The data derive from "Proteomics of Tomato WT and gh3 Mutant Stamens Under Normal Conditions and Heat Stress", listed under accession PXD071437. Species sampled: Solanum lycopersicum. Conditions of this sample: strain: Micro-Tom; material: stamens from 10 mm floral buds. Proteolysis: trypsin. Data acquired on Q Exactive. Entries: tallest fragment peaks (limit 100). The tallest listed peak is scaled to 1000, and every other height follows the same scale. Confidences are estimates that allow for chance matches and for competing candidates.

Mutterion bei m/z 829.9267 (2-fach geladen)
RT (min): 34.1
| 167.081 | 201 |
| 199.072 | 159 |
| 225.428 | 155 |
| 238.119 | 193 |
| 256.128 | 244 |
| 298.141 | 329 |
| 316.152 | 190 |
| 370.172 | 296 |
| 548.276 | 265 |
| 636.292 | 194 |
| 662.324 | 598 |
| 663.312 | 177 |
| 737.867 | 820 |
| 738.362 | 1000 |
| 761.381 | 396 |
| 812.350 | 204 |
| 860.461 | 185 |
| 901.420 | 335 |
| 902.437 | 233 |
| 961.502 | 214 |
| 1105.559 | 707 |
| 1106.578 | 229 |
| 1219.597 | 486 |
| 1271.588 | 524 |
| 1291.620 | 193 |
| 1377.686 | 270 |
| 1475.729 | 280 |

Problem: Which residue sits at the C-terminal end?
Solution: Arginine, R.

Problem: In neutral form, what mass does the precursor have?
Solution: 1657.839 Da, obtained as 2 × (m/z − 1.00728).

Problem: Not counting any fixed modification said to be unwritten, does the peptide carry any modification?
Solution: No, nothing to report.

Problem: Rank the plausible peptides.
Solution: IAPSANGSTVVNGSTQR (0.99)

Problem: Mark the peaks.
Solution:
int. APS-H2O	238.119
int. APS	256.128
int. PSAN	370.172
y5	548.276
y6	662.324
y15++	737.867
y7	761.381
y8	860.461
y9	961.502
y11	1105.559
y12	1219.597
y14	1377.686

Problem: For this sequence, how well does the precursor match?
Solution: The computed m/z is 829.9265; the error is therefore +0.3 ppm.

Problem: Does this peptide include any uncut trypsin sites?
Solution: No missed cleavages.

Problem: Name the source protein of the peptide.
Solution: ABC1 atypical kinase-like domain-containing protein (A0A3Q7HCZ4), residues 87 to 103.

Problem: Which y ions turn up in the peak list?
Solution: y5, y6, y7, y8, y9, y11, y12, y14 and y15.